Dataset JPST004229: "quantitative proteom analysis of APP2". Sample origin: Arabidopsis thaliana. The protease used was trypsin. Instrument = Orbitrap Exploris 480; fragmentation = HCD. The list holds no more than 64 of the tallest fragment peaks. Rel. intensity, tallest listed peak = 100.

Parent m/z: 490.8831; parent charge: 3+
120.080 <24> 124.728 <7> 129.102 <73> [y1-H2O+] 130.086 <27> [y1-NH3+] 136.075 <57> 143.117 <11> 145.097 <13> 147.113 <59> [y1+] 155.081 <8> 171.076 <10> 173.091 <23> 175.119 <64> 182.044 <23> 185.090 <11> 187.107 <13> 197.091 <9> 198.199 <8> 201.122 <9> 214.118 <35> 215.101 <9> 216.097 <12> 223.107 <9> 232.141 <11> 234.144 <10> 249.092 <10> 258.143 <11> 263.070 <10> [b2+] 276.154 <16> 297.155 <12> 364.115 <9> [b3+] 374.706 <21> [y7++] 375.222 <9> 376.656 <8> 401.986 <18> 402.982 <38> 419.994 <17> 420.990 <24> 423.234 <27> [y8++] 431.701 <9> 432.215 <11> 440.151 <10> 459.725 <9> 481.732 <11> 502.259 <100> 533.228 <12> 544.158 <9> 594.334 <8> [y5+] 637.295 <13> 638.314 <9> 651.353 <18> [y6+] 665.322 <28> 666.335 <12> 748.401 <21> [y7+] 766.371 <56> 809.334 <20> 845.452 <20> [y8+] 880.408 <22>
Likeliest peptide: DM[+15.9949]TM[+15.9949]DPPGPHNVK - confident, 99%
Formula: C60H95N17O22S2 | Monoisotopic mass: 1469.6279 Da | Precursor mass error: -0.3 ppm | Intensity explained: 25% | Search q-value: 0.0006 | Order taken from the database: D1-M2, M4-D5, P9-V12